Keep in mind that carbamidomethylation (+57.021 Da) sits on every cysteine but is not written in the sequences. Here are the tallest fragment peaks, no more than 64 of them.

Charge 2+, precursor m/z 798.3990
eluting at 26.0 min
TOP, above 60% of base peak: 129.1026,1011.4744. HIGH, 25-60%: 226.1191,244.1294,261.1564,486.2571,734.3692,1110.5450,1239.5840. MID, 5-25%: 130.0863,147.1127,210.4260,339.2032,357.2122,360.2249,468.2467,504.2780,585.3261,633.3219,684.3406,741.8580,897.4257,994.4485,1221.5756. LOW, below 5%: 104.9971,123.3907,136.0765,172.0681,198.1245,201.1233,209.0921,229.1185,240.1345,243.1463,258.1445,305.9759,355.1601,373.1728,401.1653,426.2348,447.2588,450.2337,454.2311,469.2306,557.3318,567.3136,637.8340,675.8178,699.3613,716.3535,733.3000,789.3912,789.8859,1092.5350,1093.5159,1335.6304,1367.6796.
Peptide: LDKEVNYTEGSVNK (prob. 99%)
Mass error: -0.3 ppm
Matched intensity: 90%
Backbone bonds with an ion: 13 of 13
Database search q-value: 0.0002
Protein: Cobyric acid synthase (cobQ, Q180T4)
Neutral mass: 1594.783 Da
Order not shown by the fragments: none
Fragment matches: {"129.1026": "y1-H2O", "130.0863": "y1-NH3", "136.0765": "immonium Y", "147.1127": "y1", "201.1233": "a2", "229.1185": "b2", "240.1345": "KE-H2O internal", "243.1463": "y2-H2O", "244.1294": "y2-NH3", "258.1445": "KE internal", "261.1564": "y2", "339.2032": "b3-H2O", "355.1601": "DKE-H2O internal", "357.2122": "b3", "360.2249": "y3", "373.1728": "DKE internal", "447.2588": "y4", "468.2467": "b4-H2O", "469.2306": "b4-NH3", "486.2571": "b4", "504.2780": "y5", "557.3318": "a5", "567.3136": "b5-H2O", "585.3261": "b5", "633.3219": "y6", "684.3406": "y12^2+", "699.3613": "b6", "716.3535": "y7-H2O", "734.3692": "y7", "741.8580": "y13^2+", "789.3912": "precursor-H2O^2+", "789.8859": "precursor-NH3^2+", "897.4257": "y8", "994.4485": "y9-NH3", "1011.4744": "y9", "1093.5159": "y10-NH3", "1110.5450": "y10", "1221.5756": "y11-H2O", "1239.5840": "y11", "1335.6304": "b12", "1367.6796": "y12"}

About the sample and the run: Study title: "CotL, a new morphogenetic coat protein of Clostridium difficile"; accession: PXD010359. Origin (species): Clostridioides difficile 630. Recorded for this sample: strain: 630; material: spores; extract: total spore proteins, urea 8 M. Cleavage enzyme: trypsin. Spectra were acquired by HCD fragmentation; the instrument was Q Exactive HF.